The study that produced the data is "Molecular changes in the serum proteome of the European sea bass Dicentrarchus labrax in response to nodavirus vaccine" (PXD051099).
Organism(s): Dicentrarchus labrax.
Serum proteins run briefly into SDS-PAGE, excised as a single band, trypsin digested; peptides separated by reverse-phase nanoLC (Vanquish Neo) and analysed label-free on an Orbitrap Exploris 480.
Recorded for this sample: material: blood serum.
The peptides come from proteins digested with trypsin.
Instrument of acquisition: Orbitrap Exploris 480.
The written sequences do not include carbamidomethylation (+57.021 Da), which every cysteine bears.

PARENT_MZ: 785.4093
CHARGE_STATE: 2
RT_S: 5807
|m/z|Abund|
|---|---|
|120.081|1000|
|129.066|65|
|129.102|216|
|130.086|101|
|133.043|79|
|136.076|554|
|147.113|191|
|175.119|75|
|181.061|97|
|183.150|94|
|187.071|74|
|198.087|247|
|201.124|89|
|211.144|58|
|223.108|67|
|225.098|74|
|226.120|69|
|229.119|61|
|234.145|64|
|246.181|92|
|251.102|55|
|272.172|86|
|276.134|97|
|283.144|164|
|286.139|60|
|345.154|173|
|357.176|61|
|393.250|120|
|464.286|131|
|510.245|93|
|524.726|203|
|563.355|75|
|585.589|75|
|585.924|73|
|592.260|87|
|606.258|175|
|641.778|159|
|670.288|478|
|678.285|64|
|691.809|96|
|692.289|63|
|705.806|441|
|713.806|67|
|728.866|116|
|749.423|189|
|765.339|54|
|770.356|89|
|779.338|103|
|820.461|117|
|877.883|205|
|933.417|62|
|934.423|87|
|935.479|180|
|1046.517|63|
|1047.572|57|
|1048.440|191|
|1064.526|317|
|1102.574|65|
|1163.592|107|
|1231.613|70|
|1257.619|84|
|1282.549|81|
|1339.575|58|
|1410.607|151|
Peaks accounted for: 147.113 (y1 +K) | 234.145 (y2 +S) | 1102.574 (y10) | 1231.613 (y11 +E) | 728.866 (y13 2+ +PQ) | 211.144 (b2 +LP) | 129.102 (y1-H2O) | 130.086 (y1-NH3) | 183.150 (a2)
Potential peptides:
* LPQEGVNIQDIESK (0.85)
Monoisotopic mass: 1568.8046 Da; Precursor mass error: -0.4 ppm; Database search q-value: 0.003; Protein match: Angiotensinogen (agt, A0A8C4E112); Location: 323-336; Observed mass: 1568.804 Da; Termini: one end was not made by the enzyme